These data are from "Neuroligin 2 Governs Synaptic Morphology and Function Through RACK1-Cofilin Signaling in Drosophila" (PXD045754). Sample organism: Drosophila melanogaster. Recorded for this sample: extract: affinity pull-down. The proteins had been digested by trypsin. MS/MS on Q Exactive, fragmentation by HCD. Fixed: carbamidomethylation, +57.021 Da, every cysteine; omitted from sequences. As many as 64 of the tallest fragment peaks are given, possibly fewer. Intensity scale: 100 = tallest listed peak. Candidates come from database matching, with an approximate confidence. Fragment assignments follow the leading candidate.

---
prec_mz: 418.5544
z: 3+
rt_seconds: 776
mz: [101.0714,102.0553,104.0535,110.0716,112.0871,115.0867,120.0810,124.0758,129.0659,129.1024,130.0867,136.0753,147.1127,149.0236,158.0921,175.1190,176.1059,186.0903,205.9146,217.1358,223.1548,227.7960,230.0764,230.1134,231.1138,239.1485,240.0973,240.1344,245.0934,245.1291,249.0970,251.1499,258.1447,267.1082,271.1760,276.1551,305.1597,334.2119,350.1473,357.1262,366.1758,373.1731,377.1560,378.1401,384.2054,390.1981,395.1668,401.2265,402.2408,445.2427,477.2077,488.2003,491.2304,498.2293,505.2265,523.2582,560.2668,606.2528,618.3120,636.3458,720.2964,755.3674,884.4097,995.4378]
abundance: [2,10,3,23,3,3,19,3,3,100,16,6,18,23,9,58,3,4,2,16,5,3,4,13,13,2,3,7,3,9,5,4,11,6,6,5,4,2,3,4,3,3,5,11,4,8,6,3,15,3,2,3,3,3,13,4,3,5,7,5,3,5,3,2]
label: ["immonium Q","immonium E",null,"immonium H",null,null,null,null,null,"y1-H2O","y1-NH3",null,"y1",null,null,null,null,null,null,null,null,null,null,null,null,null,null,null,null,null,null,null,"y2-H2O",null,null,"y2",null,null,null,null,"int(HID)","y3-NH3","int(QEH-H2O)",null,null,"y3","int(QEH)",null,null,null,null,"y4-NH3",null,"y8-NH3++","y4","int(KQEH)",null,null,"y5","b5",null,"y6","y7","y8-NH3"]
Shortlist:
* LKQEHIDNEK, probability 0.99
Modifications: none | Precursor error: +0.2 ppm | Explained intensity: 46% | Bond coverage: 7 of 9 | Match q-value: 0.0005 | From protein: Apolipophorins (apolpp, Q9V496) | Protein positions: 2687-2696 | Organism: Drosophila melanogaster | Observed mass: 1252.641 Da | Residues the ladder does not order: L1-Q3